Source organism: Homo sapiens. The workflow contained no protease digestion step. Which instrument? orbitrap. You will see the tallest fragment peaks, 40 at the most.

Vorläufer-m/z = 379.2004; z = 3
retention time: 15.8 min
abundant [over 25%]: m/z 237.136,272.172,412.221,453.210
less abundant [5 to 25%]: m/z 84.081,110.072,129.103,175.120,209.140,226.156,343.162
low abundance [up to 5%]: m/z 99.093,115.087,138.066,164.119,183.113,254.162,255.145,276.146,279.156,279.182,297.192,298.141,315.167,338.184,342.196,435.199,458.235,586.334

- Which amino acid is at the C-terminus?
  Arginine, R.

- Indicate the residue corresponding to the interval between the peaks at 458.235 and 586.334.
  A difference of 128.099 is observed; it matches lysine (K), residue mass 128.095.

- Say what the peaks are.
  175.120: y1
272.172: y2
458.235: y4
586.334: y5
342.196: y6^2+
237.136: b2
338.184: b3
453.210: b4
254.162: y2-H2O
255.145: y2-NH3
435.199: b4-H2O
209.140: a2
226.156: internal PK
297.192: internal PKA
315.167: internal KAD
412.221: internal DPKA
84.081: imm(K-NH3)
110.072: imm(H)

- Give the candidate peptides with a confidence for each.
  HVTDPKADPR
ID confidence: almost certain, 99%

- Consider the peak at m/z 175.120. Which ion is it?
  The m/z 175.120 peak is y1, meaning the last residue (R), charge 1+.